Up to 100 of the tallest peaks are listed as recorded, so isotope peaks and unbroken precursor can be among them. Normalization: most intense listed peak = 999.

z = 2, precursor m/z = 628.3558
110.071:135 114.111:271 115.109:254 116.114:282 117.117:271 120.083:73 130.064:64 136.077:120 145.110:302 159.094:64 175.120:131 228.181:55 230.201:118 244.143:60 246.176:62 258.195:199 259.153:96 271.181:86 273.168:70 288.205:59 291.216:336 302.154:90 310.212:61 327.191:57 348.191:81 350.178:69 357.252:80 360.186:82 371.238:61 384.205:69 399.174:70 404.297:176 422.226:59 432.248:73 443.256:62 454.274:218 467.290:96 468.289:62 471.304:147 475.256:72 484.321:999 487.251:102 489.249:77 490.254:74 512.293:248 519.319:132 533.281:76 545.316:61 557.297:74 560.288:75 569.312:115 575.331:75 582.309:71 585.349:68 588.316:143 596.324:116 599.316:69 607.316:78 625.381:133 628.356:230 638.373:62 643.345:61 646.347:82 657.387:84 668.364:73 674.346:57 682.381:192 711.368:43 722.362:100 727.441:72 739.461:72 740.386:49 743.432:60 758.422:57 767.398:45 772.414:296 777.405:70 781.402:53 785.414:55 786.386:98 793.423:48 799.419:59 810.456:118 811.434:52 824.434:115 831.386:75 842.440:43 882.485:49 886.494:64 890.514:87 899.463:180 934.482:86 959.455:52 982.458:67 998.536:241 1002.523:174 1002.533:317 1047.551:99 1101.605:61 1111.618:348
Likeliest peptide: (itraq4)-LVNWDPVLR [0.99]
Mods: an iTRAQ 4-plex tag on the N-terminus
Error: -18.8 ppm
Matched intensity: 37%
Observed mass: 1254.697 Da
Residues whose order the peaks leave open: P6-V7
Peak labels:
  175.12 y1
  288.21 y2
  484.32 y4
  899.46 y7
  998.54 y8
  258.20 b1
  471.30 b3
  657.39 b4
  772.41 b5
  271.18 y2-NH3
  467.29 y4-NH3
  454.27 b3-NH3
  230.20 a1
  310.21 internal PVL
  159.09 imm. W
  145.11 tag ion
  114.11 reporter ion
  115.11 reporter ion
  116.11 reporter ion
  117.12 reporter ion
  468.29 y4-NH3 isotope

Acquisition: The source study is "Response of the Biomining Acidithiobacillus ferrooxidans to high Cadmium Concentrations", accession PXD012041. The biological material was derived from Acidithiobacillus ferrooxidans ATCC 53993. Conditions of this sample: strain: ATCC 53993; material: cells; itraq mix: control (114), adapted to 100 mM CdSO4 (115), 60 min shock in 75 mM CdSO4 (116). The protease used was trypsin. Instrument | TripleTOF 5600.